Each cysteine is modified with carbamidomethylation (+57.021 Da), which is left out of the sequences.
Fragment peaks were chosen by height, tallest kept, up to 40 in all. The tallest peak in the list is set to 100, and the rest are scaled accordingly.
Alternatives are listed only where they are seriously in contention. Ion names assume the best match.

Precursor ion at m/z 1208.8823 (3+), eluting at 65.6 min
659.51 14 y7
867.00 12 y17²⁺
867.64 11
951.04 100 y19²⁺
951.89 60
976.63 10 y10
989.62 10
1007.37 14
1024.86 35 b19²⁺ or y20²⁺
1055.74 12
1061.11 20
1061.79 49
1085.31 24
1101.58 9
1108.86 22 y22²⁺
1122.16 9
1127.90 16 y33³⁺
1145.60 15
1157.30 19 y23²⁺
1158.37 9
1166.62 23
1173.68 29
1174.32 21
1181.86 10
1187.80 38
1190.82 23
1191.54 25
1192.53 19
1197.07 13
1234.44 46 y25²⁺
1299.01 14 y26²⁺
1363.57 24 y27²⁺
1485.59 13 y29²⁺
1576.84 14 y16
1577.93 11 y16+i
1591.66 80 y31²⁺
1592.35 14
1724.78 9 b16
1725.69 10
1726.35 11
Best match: EDQAPDEDEEGPPPAM[+15.9949]PARPTATTETTDATAAAVR
P(correct): 90%
Other candidates: none close
PTMs: oxidation on M16
Share of listed intensity explained: 48%
Bond coverage: 13 of 34
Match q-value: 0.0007
Protein's organism: Saccharomyces cerevisiae
Precursor neutral mass: 3623.625 Da
Order not shown by the fragments: E1-D2, Q3-A4, P5-D6, E7-D8, G11-P12, P14-M16, P17-A18, P20-E25, T26-D28, A29-R35

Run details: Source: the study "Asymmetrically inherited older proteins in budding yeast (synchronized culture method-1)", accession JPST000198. Sampled organism(s): Saccharomyces cerevisiae. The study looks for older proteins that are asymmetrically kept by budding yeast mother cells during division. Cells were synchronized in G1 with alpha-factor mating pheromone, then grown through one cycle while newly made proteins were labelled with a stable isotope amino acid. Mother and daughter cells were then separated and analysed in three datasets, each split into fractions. Sample details: material: mother cells; treatment: alpha-factor synchronization; time: one cell cycle after G1 release; fraction: fraction 1. Proteins were proteolysed with trypsin. MS used: LTQ Orbitrap. MS2 resolution: low (0.5 m/z tolerance).